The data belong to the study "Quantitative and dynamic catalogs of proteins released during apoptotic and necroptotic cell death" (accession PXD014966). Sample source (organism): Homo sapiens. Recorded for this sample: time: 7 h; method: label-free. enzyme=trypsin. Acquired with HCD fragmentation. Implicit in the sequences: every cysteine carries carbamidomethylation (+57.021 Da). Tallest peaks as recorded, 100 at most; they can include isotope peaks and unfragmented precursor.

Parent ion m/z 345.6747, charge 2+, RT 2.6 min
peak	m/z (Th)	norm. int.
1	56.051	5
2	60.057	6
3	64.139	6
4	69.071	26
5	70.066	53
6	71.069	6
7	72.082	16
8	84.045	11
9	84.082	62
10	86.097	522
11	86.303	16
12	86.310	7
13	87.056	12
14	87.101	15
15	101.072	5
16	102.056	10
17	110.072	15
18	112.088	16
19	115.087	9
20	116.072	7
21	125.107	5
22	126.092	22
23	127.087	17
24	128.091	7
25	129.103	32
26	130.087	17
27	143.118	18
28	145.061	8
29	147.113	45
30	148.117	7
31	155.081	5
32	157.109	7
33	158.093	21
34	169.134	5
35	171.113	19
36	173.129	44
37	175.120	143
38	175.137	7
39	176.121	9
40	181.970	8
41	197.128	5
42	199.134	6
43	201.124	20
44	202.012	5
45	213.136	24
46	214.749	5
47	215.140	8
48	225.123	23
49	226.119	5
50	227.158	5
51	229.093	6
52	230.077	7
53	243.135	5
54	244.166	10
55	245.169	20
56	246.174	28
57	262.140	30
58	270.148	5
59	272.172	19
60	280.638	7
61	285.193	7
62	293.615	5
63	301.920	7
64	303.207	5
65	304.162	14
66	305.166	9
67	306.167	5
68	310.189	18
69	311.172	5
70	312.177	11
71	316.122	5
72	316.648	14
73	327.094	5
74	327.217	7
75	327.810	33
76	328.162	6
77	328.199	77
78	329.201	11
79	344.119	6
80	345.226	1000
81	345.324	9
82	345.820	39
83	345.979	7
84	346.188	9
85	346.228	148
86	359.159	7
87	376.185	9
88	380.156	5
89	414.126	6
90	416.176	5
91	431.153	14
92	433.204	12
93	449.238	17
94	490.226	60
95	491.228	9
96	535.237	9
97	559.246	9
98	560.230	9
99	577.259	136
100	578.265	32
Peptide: ISGGNDK, 99%
Mods: none | Theoretical neutral mass: 689.3344 Da | Intensity explained: 33% | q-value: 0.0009 | Order taken from the database: none
Annotated peaks: 147.113 [y(1) +K], 262.140 [y(2) +D], 376.185 [y(3) +N], 433.204 [y(4) +G], 490.226 [y(5) +G], 577.259 [y(6) +S], 201.124 [b(2) +IS], 129.103 [y(1)-H2O], 130.087 [y(1)-NH3], 359.159 [y(3)-NH3], 416.176 [y(4)-NH3], 559.246 [y(6)-H2O], 560.230 [y(6)-NH3], 173.129 [a(2)], 145.061 [int SG], 229.093 [int GGN], 230.077 [int ND], 344.119 [int GGND], 84.082 [imm K-NH3], 86.097 [imm L/I], 87.056 [imm N], 148.117 [y(1) iso1], 491.228 [y(5) iso1], 578.265 [y(6) iso1]